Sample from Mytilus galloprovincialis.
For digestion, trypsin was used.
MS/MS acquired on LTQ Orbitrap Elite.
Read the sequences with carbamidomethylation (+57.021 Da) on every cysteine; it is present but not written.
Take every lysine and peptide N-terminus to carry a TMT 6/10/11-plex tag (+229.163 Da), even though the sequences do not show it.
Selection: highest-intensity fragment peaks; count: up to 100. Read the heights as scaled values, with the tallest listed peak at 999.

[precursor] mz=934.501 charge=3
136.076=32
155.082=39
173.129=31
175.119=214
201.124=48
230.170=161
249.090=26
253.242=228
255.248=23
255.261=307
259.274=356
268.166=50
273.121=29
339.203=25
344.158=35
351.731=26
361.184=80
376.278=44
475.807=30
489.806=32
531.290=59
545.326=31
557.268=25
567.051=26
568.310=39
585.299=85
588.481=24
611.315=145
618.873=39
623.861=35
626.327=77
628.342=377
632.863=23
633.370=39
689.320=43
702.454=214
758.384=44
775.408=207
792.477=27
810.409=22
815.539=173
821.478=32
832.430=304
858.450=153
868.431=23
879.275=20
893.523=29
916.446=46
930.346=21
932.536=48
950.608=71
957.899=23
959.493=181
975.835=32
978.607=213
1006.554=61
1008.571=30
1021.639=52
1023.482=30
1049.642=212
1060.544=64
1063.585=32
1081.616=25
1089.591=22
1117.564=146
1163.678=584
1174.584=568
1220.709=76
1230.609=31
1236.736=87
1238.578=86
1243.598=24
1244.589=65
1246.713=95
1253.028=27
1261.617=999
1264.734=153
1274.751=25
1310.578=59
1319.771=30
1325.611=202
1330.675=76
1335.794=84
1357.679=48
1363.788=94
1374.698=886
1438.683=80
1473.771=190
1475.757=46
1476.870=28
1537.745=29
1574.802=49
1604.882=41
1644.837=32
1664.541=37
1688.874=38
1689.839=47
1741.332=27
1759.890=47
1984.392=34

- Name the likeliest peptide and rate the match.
  KDLYANTVLSGGTTM[Oxidation]FPGIADR
How sure: 0.98
Close rivals: n/a

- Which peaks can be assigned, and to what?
  y13-CH4SO = 1261.62, y14-CH4SO = 1374.70, b6 = 1163.68, y12-CH4SO = 1174.58, y6 = 628.34, b2 = 702.45, y1 = 175.12, b4 = 978.61, b5 = 1049.64, y7 = 775.41, y13 = 1325.61, y15-CH4SO = 1473.77, y9-CH4SO = 959.49, b3 = 815.54, whole tag = 230.17, y8-CH4SO = 858.45, b7 = 1264.73, y11-CH4SO = 1117.56, y6-NH3 = 611.32, b7-H2O = 1246.71, b8 = 1363.79, a7 = 1236.74, y12 = 1238.58, a8 = 1335.79, y14 = 1438.68, y3 = 361.18, a4 = 950.61, y10-CH4SO = 1060.54, y5 = 531.29, a5 = 1021.64, internal PGI = 268.17, y18-CH4SO = 1759.89, y7-NH3 = 758.38, y3-NH3 = 344.16, b7-H2O 2+ = 623.86, b4 2+ = 489.81, imm Y = 136.08, y9 = 1023.48, y15 = 1537.75, y2-NH3 = 273.12, b9 = 1476.87, b2 2+ = 351.73, internal PGIA = 339.20, y17-NH3 2+ = 868.43, b7 2+ = 632.86

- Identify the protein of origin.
  Actin (Q9Y0D6), residues 292 to 313 (not unique: other genes encoding it, 1).

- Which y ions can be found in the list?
  y1, y3, y5, y6, y7, y9, y12, y13, y14 and y15.